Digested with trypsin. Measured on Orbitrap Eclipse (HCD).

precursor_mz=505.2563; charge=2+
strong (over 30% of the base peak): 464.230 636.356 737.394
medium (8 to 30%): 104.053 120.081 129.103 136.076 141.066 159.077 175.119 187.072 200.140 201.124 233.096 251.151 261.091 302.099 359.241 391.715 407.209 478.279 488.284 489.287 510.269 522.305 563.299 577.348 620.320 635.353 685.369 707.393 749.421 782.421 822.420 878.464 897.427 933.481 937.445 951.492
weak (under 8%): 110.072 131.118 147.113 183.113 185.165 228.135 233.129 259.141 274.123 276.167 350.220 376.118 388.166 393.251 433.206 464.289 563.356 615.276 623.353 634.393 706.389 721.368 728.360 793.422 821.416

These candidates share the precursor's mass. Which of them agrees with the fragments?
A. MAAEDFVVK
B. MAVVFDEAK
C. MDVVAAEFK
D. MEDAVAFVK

Answer: D, MEDAVAFVK. Counting the matched b and y ions gives 3 for A, 2 for B, 2 for C and 9 for D.

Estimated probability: 99%
What each peak is: y7 = 749.42, Imm-M = 104.05, a2 = 233.10, y8 = 878.46, y1-H2O = 129.10, Imm-F = 120.08, b2 = 261.09, y4 = 464.29, y1 = 147.11, y6 = 634.39, y3 = 393.25, y5 = 563.36, b3 = 376.12
Probable second peptide in the scan: NLLHVTDTGVGMTR (3+), giving y1 = 175.12, b2 = 228.14, y2 = 276.17, y3 = 407.21, y4 = 464.23, b4 = 478.28, y5 = 563.30, b5 = 577.35, y6 = 620.32, y7 = 721.37, b7 = 793.42, y9 = 937.45, b9 = 951.49